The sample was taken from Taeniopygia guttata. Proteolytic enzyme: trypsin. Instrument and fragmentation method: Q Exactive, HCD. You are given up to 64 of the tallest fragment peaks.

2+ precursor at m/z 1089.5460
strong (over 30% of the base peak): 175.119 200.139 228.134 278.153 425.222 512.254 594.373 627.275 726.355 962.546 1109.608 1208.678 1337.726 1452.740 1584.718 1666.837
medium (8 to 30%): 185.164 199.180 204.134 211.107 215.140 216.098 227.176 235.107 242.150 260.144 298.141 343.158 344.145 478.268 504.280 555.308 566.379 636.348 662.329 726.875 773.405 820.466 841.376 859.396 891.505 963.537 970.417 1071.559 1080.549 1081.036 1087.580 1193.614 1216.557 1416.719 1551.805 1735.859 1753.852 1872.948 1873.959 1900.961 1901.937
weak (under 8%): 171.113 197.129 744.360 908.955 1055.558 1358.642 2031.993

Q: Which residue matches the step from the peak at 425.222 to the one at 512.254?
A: A difference of 87.032 is observed; it matches serine (S), residue mass 87.032.

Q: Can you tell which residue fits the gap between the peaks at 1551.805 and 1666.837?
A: With a residue mass of 115.027, aspartate (D) matches the gap of 115.032.

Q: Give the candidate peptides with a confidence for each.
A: RGPLGIPEAAFVEDVDSFMK (prob. 0.99)

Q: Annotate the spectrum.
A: 278.153 y2 | 425.222 y3 | 512.254 y4 | 627.275 y5 | 726.355 y6 | 841.376 y7 | 970.417 y8 | 1216.557 y10 | 1358.642 y12 | 1584.718 y14 | 594.373 b6 | 820.466 b8 | 891.505 b9 | 962.546 b10 | 1109.608 b11 | 555.308 b11^2+ | 1208.678 b12 | 1337.726 b13 | 1452.740 b14 | 726.875 b14^2+ | 1551.805 b15 | 1666.837 b16 | 1753.852 b17 | 1900.961 b18 | 2031.993 b19 | 260.144 y2-H2O | 1735.859 b17-H2O | 566.379 a6 | 1872.948 a18 | 1080.549 precursor-H2O^2+ | 1081.036 precursor-NH3^2+ | 171.113 int. LG | 235.107 int. SF | 298.141 int. PEA | 344.145 int. VED | 1873.959 a18 isotope

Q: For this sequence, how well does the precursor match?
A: Against the calculated m/z of 1089.5486, the error is -2.4 ppm.

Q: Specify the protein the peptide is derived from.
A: Prefoldin subunit 3 (VBP1, H0Z0Q2), residues 16 to 35.

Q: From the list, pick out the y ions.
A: y2, y3, y4, y5, y6, y7, y8, y10, y12 and y14.